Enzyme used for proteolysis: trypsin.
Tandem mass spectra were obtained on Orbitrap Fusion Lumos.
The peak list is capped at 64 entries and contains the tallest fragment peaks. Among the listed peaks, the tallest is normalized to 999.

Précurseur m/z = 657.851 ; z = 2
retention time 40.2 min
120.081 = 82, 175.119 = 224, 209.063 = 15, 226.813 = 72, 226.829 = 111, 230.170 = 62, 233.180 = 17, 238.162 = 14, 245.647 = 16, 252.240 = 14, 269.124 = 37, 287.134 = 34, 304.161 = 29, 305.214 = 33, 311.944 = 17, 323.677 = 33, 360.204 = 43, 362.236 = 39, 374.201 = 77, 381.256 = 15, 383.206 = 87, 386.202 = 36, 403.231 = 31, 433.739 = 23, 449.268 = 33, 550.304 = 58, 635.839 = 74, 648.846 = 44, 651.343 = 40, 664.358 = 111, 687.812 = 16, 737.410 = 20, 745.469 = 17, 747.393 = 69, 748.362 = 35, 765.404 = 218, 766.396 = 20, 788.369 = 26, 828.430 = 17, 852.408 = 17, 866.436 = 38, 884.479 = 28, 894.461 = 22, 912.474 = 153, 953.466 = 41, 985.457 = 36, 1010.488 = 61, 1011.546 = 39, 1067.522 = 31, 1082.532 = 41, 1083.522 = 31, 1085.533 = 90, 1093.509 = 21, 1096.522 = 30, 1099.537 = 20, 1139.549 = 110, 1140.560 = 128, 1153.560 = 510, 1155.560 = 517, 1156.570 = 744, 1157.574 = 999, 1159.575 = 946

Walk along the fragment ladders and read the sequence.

The precursor is at m/z 657.851, its charge is 2+, and its neutral mass is 1313.687 Da.

Stepping through the y ions from the C-terminus, beginning from water plus a proton (19.018):
y1 175.119: +156.101 = R
y2 304.161: +129.042 = E
y3 403.231: +99.070 = V
y4 550.304: +147.073 = F
y5 651.343: +101.039 = T
y7 866.436: +215.093 = possibly N + T, or Q + S
y8 953.466: +87.030 = S
Step from the last y ion to MH+: 361.23 = G with the terminal +304.21

Here is the b series, read from the N-terminus and starting from a proton (1.007):
b1 362.236: +361.229 = G with the terminal +304.21
b2 449.268: +87.032 = S
b4 664.358: +215.090 = possibly N + T, or Q + S
b5 765.404: +101.046 = T
b6 912.474: +147.070 = F
b7 1011.546: +99.072 = V
Subtracting water and the last b ion from MH+: 285.14 = possibly E + R, or V + W

Combined: [+304.2071]-GS<215.090>TFVER. These steps give only the mass of each gap.

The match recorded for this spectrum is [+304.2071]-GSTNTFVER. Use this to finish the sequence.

TN accounts for the 215.090 gap (calc. 215.091).
Calculated mass 1313.690 Da; observed 1313.687 Da.

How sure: 99%
Labelled peaks: 175.12 [y(1)] | 304.16 [y(2)] | 403.23 [y(3)] | 550.30 [y(4)] | 651.34 [y(5)] | 866.44 [y(7)] | 953.47 [y(8)] | 362.24 [b(1)] | 449.27 [b(2)] | 664.36 [b(4)] | 765.40 [b(5)] | 912.47 [b(6)] | 1011.55 [b(7)] | 287.13 [y(2)-NH3] | 386.20 [y(3)-NH3] | 748.36 [y(6)-NH3] | 747.39 [b(5)-H2O] | 894.46 [b(6)-H2O] | 737.41 [a(5)] | 884.48 [a(6)] | 648.85 [precursor-H2O++] | 120.08 [imm(F)] | 305.21 [whole tag]